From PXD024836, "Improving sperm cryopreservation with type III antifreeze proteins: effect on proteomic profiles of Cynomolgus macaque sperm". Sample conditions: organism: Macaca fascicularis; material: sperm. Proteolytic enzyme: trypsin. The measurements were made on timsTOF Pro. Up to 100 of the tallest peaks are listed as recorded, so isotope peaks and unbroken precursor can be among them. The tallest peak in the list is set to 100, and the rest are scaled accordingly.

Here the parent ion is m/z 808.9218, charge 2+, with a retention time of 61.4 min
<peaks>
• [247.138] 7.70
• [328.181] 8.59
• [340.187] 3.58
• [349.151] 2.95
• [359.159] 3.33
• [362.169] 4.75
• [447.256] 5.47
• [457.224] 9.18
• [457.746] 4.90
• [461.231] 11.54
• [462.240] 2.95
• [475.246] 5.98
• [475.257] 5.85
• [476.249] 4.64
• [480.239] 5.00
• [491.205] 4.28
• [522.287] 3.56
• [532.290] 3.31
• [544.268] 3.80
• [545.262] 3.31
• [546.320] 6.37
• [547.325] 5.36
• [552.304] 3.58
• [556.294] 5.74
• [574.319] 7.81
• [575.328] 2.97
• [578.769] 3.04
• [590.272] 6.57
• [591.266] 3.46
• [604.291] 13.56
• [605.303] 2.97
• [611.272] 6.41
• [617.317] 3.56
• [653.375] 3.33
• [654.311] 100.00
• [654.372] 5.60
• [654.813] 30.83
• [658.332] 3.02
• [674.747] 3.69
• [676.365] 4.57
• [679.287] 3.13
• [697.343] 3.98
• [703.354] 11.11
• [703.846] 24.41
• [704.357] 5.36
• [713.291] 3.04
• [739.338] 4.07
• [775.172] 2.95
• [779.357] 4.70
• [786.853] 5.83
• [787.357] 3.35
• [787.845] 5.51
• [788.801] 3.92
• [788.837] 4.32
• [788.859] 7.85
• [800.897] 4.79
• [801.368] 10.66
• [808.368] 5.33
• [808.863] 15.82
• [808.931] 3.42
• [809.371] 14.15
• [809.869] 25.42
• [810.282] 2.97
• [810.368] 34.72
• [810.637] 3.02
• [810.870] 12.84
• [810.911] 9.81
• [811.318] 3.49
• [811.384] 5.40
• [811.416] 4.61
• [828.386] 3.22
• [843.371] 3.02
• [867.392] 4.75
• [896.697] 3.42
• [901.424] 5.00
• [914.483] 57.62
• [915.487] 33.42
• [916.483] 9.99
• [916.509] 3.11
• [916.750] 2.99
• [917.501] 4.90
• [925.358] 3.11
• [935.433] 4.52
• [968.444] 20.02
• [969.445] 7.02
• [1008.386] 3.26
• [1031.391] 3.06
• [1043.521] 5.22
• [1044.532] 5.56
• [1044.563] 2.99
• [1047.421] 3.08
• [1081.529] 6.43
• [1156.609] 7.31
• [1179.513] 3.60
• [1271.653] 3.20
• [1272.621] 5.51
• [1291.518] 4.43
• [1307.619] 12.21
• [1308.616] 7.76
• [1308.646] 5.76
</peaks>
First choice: VFVDLEPTVVDEVR
Confidence: 70%
Identified fragments:
m/z 617.32: y5
m/z 914.48: y8
m/z 457.75: y8++
m/z 1043.52: y9
m/z 1156.61: y10
m/z 247.14: b2
m/z 461.23: b4
m/z 574.32: b5
m/z 703.35: b6
m/z 546.32: a5
m/z 575.33: b5 M+1
m/z 704.36: b6 M+1
m/z 915.49: y8 M+1
m/z 916.48: y8 M+2
m/z 1044.53: y9 M+1